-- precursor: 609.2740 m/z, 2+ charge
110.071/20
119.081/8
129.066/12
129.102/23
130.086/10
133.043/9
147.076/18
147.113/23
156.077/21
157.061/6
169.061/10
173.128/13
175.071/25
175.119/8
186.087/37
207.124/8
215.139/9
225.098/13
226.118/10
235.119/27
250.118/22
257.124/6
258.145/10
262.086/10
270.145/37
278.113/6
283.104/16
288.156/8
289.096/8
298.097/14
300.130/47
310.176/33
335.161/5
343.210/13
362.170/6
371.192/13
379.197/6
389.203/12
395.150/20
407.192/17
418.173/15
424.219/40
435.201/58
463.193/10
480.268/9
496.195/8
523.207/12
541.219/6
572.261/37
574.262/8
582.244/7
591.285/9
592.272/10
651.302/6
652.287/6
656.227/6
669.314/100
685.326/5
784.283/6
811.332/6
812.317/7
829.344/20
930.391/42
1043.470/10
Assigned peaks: 147.113 y1 +K | 435.201 y3 +C(cam)Q | 572.261 y4 +H | 669.314 y5 +P | 335.161 y5^2+ | 829.344 y6 +C(cam) | 930.391 y7 +T | 1043.470 y8 +L | 175.071 b2 +SS | 288.156 b3 +L | 389.203 b4 +T | 129.102 y1-H2O | 130.086 y1-NH3 | 258.145 y2-NH3 | 418.173 y3-NH3 | 652.287 y5-NH3 | 812.317 y6-NH3 | 157.061 b2-H2O | 270.145 b3-H2O | 371.192 b4-H2O | 147.076 a2 | 207.124 int. PH-CO | 215.139 int. LT | 235.119 int. PH | 262.086 int. TC(cam) | 289.096 int. C(cam)Q | 298.097 int. HC(cam) | 395.150 int. C(cam)PH | 496.195 int. TC(cam)PH | 523.207 int. PHC(cam)Q | 110.071 imm H | 133.043 imm C(cam)
What it could be:
  SSLTC(cam)PHC(cam)QK (0.99)
Mods: carbamidomethylation on C5 and carbamidomethylation on C8
Chemical formula: C48H80N16O17S2
Error: +0.5 ppm
Explained intensity: 59%
Taxon: Homo sapiens
Neutral mass: 1216.533 Da
Stretches of unproven order: C8-Q9

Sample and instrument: The sample originates from Homo sapiens. Sample details: clinical group: histologically normal; time: adult; material: frontal cortex; extract: basic reversed-phase peptide fractionation; method: basic reversed-phase fractionation, LTQ Orbitrap Elite; fraction: 17. Protein digestion was performed with trypsin. The data were collected using HCD fragmentation.